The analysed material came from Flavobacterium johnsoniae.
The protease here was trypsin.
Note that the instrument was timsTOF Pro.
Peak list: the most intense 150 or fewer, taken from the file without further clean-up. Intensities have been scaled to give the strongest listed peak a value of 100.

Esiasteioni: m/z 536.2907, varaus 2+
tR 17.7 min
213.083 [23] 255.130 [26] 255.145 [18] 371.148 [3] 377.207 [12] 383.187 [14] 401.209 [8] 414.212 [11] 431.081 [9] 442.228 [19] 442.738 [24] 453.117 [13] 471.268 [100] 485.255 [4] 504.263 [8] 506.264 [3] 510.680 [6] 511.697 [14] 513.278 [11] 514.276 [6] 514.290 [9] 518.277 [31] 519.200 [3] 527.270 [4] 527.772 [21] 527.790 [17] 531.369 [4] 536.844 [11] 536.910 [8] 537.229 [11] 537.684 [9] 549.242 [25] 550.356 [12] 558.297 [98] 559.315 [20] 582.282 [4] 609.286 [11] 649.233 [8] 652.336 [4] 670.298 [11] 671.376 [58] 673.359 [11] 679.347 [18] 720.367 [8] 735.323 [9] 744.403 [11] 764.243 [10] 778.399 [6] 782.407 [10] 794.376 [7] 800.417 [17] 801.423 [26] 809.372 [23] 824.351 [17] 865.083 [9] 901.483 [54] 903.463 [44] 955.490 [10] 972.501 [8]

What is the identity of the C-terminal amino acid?
Arginine, i.e. R.

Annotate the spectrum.
471.268 [y4], 558.297 [y5 +S], 671.376 [y6 +I], 800.417 [y7 +E], 901.483 [y8 +T], 972.501 [y9 +A], 401.209 [b4], 514.290 [b5 +I], 782.407 [y7-H2O], 442.228 [y8-H2O^2], 955.490 [y9-NH3], 383.187 [b4-H2O], 527.772 [precursor-NH3^2]

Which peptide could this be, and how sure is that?
1. VATEISPAQR: 0.99

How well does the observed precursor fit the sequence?
-4.8 ppm, based on a calculated m/z of 536.2933.

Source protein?
Fjo20 (fjo20, Q8KRN1), residues 180 to 189; it is shared, with other genes numbering 1.

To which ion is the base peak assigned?
m/z 471.268 is identified as y4, representing the last 4 residues (PAQR), charge 1+.

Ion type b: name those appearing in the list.
b4 and b5.